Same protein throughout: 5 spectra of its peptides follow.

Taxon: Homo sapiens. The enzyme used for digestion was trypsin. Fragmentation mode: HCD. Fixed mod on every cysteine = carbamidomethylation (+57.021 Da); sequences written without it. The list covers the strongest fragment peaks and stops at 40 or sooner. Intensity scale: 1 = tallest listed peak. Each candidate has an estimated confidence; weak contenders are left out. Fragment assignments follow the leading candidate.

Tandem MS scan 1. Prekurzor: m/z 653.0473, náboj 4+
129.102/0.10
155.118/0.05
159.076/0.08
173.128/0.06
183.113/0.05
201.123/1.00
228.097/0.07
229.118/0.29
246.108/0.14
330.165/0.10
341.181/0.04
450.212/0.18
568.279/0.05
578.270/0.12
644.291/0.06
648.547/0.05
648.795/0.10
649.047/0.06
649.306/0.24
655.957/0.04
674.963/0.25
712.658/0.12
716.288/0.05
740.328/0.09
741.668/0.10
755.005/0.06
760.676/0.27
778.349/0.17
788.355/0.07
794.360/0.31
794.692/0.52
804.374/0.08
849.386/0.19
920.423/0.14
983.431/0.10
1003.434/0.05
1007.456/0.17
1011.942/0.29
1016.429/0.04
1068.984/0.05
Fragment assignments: {"450.212": "y4", "578.270": "y5 +Q", "649.306": "y6 +A", "778.349": "y7 +E", "849.386": "y8 +A", "920.423": "y9 +A", "1007.456": "y10 +S", "568.279": "y11(2+) +K", "740.328": "y15(2+)", "804.374": "y16(2+) +K", "983.431": "y20(2+)", "655.957": "y20(3+)", "1011.942": "y21(2+) +G", "674.963": "y21(3+)", "712.658": "y22(3+) +L", "741.668": "y23(3+) +S", "760.676": "y24(3+) +G", "794.360": "y25(3+) +T", "229.118": "b2 +N(+0.98)L", "330.165": "b3 +T", "1003.434": "y21-NH3(2+)", "201.123": "a2", "648.547": "prec-H2O(4+)", "648.795": "prec-NH3(4+)", "159.076": "TG internal", "228.097": "TGS-H2O internal", "246.108": "TGS internal", "649.047": "prec-NH3(4+) isotope", "794.692": "y25(3+) isotope"}
Possible identities: {"N(+0.98)LTGSLGGGEDKGDGDKSAAEAQGMSR": "high"}

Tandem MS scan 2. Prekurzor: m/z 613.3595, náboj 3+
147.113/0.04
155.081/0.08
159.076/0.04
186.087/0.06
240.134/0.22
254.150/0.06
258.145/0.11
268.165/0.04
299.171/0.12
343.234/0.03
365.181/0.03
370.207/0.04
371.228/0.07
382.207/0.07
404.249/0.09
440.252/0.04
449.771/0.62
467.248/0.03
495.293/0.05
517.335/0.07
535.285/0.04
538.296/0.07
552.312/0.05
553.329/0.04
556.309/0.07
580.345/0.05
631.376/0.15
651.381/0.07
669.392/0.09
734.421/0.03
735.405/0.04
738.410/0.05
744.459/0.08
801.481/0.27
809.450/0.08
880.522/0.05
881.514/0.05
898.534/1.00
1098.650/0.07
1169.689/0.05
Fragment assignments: {"147.113": "y1 +K", "404.249": "y4 +GSL", "517.335": "y5 +L", "631.376": "y6 +N", "744.459": "y7 +L", "801.481": "y8 +G", "898.534": "y9 +P", "449.771": "y9(2+)", "1098.650": "y11 +SL", "1169.689": "y12 +A", "159.076": "b2 +AS", "258.145": "b3 +V", "371.228": "b4 +L", "556.309": "b6 +GQ", "669.392": "b7 +L", "880.522": "y9-H2O", "881.514": "y9-NH3", "240.134": "b3-H2O", "538.296": "b6-H2O", "651.381": "b7-H2O", "809.450": "b9-H2O", "343.234": "a4", "155.081": "PG internal", "186.087": "GQ internal", "268.165": "LPG internal", "299.171": "LGQ internal", "370.207": "GQLA internal", "382.207": "PGLN internal", "495.293": "PGLNL internal", "552.312": "PGLNLG internal"}
Possible identities: {"ASVLGQLASLPGLNLGSLK": "high"}

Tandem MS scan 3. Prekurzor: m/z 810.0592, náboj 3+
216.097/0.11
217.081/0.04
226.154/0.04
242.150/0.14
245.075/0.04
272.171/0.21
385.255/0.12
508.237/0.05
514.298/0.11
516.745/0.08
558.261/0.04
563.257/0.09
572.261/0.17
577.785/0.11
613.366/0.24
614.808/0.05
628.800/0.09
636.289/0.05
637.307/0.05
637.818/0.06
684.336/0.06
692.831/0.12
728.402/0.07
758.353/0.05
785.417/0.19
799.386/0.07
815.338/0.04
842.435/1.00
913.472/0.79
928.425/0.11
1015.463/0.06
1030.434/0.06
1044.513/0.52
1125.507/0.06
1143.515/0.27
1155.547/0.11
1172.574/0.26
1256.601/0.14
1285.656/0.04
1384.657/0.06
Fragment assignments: {"272.171": "y2 +PR", "385.255": "y3 +L", "514.298": "y4 +E", "613.366": "y5 +V", "785.417": "y7 +GD", "842.435": "y8 +G", "913.472": "y9 +A", "1044.513": "y10 +M", "1172.574": "y11 +Q", "1285.656": "y12 +I", "799.386": "b7", "928.425": "b8 +E", "1015.463": "b9 +S", "508.237": "b9(2+)", "1143.515": "b10 +Q", "572.261": "b10(2+)", "1256.601": "b11 +I", "628.800": "b11(2+)", "1384.657": "b12 +Q", "692.831": "b12(2+)", "758.353": "b13(2+) +M", "1155.547": "y11-NH3", "577.785": "y11-H2O(2+)", "1125.507": "b10-H2O", "563.257": "b10-H2O(2+)", "216.097": "SQ internal", "217.081": "TD internal", "226.154": "PK internal", "242.150": "QI internal", "245.075": "N(+0.98)E internal"}
Possible identities: {"LPKN(+0.98)ETDESQIQMAGGDVELPR": "high"}

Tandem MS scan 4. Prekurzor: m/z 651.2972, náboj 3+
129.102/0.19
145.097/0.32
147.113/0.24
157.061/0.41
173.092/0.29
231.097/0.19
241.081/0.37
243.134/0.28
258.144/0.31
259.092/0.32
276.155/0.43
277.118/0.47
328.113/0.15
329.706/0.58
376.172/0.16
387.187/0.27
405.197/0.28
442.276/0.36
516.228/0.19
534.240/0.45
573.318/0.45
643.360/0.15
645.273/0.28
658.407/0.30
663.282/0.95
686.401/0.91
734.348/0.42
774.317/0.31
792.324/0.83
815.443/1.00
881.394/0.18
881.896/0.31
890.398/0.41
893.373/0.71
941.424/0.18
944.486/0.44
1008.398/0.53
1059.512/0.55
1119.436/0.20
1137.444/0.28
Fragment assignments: {"147.113": "y1 +K", "276.155": "y2 +E", "405.197": "y3 +E", "534.240": "y4 +E", "663.282": "y5 +E", "792.324": "y6 +E", "893.373": "y7 +T", "1008.398": "y8 +D", "1137.444": "y9 +E", "243.134": "b2 +EL", "129.102": "y1-H2O", "258.144": "y2-H2O", "387.187": "y3-H2O", "516.228": "y4-H2O", "645.273": "y5-H2O", "774.317": "y6-H2O", "1119.436": "y9-H2O", "231.097": "TE internal", "241.081": "EE-H2O internal", "259.092": "EE internal"}
Possible identities: {"ELAKMIEEDTEEEEEK": "fairly high"}

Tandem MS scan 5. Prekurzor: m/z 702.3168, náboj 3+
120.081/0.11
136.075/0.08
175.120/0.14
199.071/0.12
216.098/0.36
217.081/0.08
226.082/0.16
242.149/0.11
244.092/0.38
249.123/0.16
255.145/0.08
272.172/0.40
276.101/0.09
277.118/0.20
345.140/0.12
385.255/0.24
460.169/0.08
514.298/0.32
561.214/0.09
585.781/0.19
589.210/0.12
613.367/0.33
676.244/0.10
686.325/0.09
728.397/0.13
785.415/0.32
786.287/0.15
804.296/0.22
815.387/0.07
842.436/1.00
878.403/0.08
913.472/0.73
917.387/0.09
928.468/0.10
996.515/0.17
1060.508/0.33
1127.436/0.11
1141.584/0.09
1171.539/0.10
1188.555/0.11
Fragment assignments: {"175.120": "y1 +R", "272.172": "y2 +P", "385.255": "y3 +L", "514.298": "y4 +E", "613.367": "y5 +V", "728.397": "y6 +D", "785.415": "y7 +G", "842.436": "y8 +G", "913.472": "y9 +A", "1060.508": "y10 +M(+15.99)", "244.092": "b2 +NE", "345.140": "b3 +T", "460.169": "b4 +D", "589.210": "b5 +E", "676.244": "b6 +S", "804.296": "b7 +Q", "917.387": "b8 +I", "255.145": "y2-NH3", "996.515": "y10-CH4SO", "1171.539": "y11-NH3", "585.781": "y11-H2O(2+)", "226.082": "b2-H2O", "786.287": "b7-H2O", "216.098": "a2", "561.214": "a5", "199.071": "TD-H2O internal", "217.081": "TD internal", "242.149": "QI internal", "276.101": "QM(+15.99) internal"}
Possible identities: {"NETDESQIQM(+15.99)AGGDVELPR": "high"}

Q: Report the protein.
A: Complexin-3 (CPLX3, Q8WVH0).

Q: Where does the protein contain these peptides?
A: NLTGSLGGGEDKGDGDKSAAEAQGMSR (15-41), LPKNETDESQIQMAGGDVELPR (82-103), NETDESQIQMAGGDVELPR (85-103), ELAKMIEEDTEEEEEK (104-119), ASVLGQLASLPGLNLGSLK (120-138).

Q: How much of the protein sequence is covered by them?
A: Covered: 84 of 158 residues = 53%.